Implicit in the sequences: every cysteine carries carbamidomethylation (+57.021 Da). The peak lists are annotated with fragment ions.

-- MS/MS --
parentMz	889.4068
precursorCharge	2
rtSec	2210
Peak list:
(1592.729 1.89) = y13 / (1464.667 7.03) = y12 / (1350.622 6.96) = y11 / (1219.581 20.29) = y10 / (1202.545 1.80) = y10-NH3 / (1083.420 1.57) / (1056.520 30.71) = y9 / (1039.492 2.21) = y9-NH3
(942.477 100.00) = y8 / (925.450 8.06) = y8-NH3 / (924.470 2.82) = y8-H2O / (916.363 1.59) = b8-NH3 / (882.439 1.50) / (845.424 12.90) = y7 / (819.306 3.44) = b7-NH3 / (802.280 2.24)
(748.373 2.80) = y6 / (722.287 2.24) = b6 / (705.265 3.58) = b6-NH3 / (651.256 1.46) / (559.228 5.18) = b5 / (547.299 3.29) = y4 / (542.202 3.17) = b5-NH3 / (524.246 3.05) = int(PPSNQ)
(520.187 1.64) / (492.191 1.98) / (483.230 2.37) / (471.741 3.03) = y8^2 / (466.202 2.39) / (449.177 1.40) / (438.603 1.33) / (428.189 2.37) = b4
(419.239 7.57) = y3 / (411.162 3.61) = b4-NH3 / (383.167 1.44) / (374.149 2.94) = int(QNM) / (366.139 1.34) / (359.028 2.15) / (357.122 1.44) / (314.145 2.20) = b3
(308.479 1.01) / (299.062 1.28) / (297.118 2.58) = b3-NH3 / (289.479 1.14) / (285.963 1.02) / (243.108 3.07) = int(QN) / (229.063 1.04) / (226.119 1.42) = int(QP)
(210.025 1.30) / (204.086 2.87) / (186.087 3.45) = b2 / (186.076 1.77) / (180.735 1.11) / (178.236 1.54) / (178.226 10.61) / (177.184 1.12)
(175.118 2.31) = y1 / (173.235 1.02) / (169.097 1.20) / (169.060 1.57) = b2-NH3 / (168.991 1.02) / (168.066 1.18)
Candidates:
1) GQQNMYNPPSNQPFR (99%)
Chemical formula: C76H112N24O24S; Calculated monoisotopic mass: 1776.8002 Da; Matched intensity: 83%; Bonds covered: 11 of 14; Precursor neutral mass: 1776.799 Da

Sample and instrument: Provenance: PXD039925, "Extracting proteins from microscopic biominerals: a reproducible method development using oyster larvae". Sample from Magallana hongkongensis. Larval shell proteins resuspended in 8 M urea, reduced with TCEP, alkylated with iodoacetamide, quenched with DTT, trypsin digested, C18 desalted; nanoLC (Ultimate 3000) with Orbitrap Fusion Lumos MS/MS. Sample details: material: larval shell; time: larva. Proteins were subjected to digestion with trypsin. MS/MS on Orbitrap Fusion Lumos, fragmentation by HCD.